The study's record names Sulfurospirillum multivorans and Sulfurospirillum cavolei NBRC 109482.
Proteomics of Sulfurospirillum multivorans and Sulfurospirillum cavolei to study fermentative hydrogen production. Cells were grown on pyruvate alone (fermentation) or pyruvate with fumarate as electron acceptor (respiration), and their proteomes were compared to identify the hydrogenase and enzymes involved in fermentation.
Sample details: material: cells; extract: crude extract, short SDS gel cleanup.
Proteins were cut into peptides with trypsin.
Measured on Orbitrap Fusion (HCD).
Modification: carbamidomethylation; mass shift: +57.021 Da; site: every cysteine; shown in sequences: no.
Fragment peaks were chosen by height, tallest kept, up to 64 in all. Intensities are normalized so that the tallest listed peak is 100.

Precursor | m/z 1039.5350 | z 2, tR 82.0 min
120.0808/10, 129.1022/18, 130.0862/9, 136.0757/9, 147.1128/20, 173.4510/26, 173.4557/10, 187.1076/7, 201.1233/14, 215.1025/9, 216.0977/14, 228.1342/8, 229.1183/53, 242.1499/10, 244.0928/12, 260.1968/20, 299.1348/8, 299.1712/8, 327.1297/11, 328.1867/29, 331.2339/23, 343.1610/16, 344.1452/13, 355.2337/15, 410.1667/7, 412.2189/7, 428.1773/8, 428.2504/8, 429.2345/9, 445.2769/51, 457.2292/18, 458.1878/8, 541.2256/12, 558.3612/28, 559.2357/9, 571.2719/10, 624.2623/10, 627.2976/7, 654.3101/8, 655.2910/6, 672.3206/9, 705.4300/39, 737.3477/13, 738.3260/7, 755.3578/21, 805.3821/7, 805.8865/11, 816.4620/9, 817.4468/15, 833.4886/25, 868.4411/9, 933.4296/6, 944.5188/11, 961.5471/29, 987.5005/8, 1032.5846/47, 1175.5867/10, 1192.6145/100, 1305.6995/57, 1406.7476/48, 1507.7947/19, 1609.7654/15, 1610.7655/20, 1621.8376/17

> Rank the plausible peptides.
  IDVENTTLCAQQFLNALK (very strong)

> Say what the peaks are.
120.0808: imm. F | 129.1022: y1-H2O | 130.0862: y1-NH3 | 147.1128: y1 | 187.1076: internal DV-CO | 201.1233: a2 | 215.1025: internal DV | 216.0977: internal NT | 228.1342: internal LN | 229.1183: b2 | 244.0928: internal EN | 260.1968: y2 | 299.1712: internal LNA | 328.1867: b3 | 331.2339: y3 | 343.1610: internal VEN | 344.1452: internal DVE | 428.2504: y4-NH3 | 429.2345: a4 | 445.2769: y4 | 457.2292: b4 | 458.1878: internal DVEN | 558.3612: y5 | 571.2719: b5 | 654.3101: b6-H2O | 655.2910: b6-NH3 | 672.3206: b6 | 705.4300: y6 | 755.3578: b7-H2O | 816.4620: y7-NH3 | 833.4886: y7 | 868.4411: b8-H2O | 944.5188: y8-NH3 | 961.5471: y8 | 1032.5846: y9 | 1175.5867: y10-NH3 | 1192.6145: y10 | 1305.6995: y11 | 1406.7476: y12 | 1507.7947: y13 | 1621.8376: y14